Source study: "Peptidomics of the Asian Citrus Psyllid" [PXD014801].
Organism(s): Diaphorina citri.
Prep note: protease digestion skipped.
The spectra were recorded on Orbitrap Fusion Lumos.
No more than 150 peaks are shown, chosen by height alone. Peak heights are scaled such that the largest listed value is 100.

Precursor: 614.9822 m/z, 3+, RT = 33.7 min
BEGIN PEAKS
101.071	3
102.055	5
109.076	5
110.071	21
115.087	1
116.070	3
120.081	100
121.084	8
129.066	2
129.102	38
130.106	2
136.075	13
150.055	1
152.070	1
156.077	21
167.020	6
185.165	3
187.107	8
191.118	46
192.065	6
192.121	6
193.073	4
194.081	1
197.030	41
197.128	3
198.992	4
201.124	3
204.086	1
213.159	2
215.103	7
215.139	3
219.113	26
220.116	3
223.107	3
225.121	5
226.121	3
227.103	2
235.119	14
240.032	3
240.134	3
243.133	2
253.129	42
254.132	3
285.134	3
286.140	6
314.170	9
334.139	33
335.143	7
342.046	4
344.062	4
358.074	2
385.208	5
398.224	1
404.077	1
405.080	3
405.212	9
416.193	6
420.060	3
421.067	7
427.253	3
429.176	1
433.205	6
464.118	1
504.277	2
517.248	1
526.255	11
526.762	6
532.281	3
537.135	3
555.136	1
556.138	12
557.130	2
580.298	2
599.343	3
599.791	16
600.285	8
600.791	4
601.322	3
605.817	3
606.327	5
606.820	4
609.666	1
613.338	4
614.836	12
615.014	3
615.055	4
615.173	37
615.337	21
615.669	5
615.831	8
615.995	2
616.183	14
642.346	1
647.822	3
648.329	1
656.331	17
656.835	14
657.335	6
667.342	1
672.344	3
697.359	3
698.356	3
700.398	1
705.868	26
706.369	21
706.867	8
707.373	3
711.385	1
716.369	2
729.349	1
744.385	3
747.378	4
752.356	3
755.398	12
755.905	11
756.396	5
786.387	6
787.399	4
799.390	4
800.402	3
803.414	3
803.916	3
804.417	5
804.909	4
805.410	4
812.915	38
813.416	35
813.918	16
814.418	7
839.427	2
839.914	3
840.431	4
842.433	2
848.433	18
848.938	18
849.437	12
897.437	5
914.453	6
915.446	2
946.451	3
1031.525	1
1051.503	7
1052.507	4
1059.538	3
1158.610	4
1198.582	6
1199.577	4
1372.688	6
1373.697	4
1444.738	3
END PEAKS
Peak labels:
156.077	y1
253.129	y2
416.193	y3
672.344	y5
786.387	y6
914.453	y7
1051.503	y8
526.255	y8++
1198.582	y9
599.791	y9++
656.331	y10++
705.868	y11++
755.398	y12++
812.915	y13++
848.433	y14++
219.113	b2
334.139	b3
433.205	b4
532.281	b5
235.119	y2-H2O
647.822	y10-NH3++
697.359	y11-NH3++
803.916	y13-H2O++
839.427	y14-H2O++
839.914	y14-NH3++
191.118	a2
405.212	a4
185.165	internal VI-CO
187.107	internal DV-CO
213.159	internal VI
215.103	internal DV
285.134	internal FH
286.140	internal ADV
314.170	internal DVV
385.208	internal ADVV
427.253	internal DVVI
101.071	imm(Q)
110.071	imm(H)
120.081	imm(F)
136.075	imm(Y)
121.084	imm(F) isotope
192.121	a2 isotope
220.116	b2 isotope
254.132	y2 isotope
335.143	b3 isotope
656.835	y10++ isotope
657.335	y10++ 2nd isotope
706.369	y11++ isotope
706.867	y11++ 2nd isotope
707.373	y11++ 3rd isotope
755.905	y12++ isotope
804.417	y13-H2O++ isotope
813.416	y13++ isotope
813.918	y13++ 2nd isotope
814.418	y13++ 3rd isotope
848.938	y14++ isotope
849.437	y14++ 2nd isotope
1052.507	y8 isotope
1199.577	y9 isotope
Peptide call: FADVVIFHQNKQYPH [99%]
Modified residues: none
Chemical formula: C87H123N23O22
Mass error: +1.9 ppm
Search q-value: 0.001